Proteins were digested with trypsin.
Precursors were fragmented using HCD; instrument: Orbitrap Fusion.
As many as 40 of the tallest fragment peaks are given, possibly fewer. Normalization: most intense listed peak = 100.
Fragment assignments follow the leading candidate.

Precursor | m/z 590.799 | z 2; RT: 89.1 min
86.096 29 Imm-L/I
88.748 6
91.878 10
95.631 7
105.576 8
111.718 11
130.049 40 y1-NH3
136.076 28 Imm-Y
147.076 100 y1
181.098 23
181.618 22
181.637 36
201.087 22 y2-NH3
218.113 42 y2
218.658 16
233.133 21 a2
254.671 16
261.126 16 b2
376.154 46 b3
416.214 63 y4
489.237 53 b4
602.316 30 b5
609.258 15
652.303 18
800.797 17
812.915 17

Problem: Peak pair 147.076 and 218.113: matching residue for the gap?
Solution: Observed difference: 71.037. Matching residue: alanine (A). Residue mass: 71.037.

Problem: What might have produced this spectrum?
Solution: M(+15.99)IDILYPTAQ
Est. probability: 99%

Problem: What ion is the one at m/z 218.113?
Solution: The peak at m/z 218.113 is the ion y2, which here means the last 2 residues (AQ), charge 1+.

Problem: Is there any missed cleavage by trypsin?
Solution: None.